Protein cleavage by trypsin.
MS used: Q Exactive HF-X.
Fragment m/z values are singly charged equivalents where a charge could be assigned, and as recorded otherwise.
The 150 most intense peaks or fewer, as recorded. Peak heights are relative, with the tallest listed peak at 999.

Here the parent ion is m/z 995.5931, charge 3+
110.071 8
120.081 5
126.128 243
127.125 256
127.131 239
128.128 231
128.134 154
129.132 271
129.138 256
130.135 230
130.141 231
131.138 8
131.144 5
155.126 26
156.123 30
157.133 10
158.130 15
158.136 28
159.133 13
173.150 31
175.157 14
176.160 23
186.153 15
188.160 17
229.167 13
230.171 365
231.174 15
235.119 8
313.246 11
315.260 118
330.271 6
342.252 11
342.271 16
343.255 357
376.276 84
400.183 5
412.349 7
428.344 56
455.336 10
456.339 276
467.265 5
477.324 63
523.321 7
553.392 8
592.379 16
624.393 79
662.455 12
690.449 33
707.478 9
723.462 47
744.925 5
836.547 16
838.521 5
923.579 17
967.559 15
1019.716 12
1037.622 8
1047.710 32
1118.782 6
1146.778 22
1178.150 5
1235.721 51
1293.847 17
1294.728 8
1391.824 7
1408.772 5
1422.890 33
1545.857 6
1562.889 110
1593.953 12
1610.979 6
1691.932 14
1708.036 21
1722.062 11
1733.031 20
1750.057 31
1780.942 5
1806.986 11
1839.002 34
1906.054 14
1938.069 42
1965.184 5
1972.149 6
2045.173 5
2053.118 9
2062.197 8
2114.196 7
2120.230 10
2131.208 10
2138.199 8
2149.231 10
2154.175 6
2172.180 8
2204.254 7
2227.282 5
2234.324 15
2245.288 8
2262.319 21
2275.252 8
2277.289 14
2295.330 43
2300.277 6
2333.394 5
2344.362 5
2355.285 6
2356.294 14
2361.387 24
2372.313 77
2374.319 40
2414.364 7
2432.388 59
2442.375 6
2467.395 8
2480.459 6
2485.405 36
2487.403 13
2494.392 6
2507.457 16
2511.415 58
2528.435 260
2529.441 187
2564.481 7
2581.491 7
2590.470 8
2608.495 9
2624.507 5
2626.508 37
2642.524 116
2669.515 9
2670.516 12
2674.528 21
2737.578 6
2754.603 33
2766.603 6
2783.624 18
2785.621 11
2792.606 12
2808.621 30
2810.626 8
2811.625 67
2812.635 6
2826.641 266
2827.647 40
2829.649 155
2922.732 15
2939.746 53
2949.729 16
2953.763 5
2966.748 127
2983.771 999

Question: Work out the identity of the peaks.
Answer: y1 +K(+229.16) 376.28 | y2 +T 477.32 | y3 +F 624.39 | y4 +V 723.46 | y5 +I 836.55 | y6 +S 923.58 | y7 +N 1037.62 | y9 +PT 1235.72 | y10 +R 1391.82 | y12 +GN 1562.89 | y13 +E 1691.93 | y14 +F 1839.00 | y15 +V 1938.07 | y16 +K(+229.16) 2295.33 | y17 +H 2432.39 | y19 +LP 2642.52 | b1 +(+229.16)-L 343.26 | b2 +L 456.34 | b3 +P 553.39 | b4 +H 690.45 | b5 +K(+229.16) 1047.71 | b6 +V 1146.78 | b7 +F 1293.85 | b8 +E 1422.89 | b10 +GN 1593.95 | b11 +R 1750.06 | b14 +PTN 2062.20 | b15 +S 2149.23 | b16 +I 2262.32 | b17 +V 2361.39 | y11-NH3++ 744.93 | y12-NH3 1545.86 | y17-H2O 2414.36 | y18-H2O 2511.42 | y19-H2O 2624.51 | b11-NH3 1733.03 | b14-NH3 2045.17 | b15-H2O 2131.21 | b16-NH3 2245.29 | b17-NH3 2344.36 | a1 315.26 | a2 428.34 | a4 662.46 | a5 1019.72 | a6 1118.78 | a11 1722.06 | a16 2234.32 | a17 2333.39 | int. PTNS 400.18 | int. PHK(+229.16) 592.38 | int. PHK(+229.16)VF 838.52 | int. PHK(+229.16)VFE 967.56 | Imm-H 110.07 | Imm-F 120.08 | cleaved tag 230.17 | reporter ion 126.13 | reporter ion 127.13 | reporter ion 127.13 | reporter ion 128.13 | reporter ion 128.13 | reporter ion 129.13 | reporter ion 129.14 | reporter ion 130.14 | reporter ion 130.14 | reporter ion 131.14 | reporter ion 131.14 | cleaved tag iso1 231.17

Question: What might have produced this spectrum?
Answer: {"(+229.16)-LLPHK(+229.16)VFEGNRPTNSIVFTK(+229.16)": "secure, 99%"}

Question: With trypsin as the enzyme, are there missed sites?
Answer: 1, namely after K5.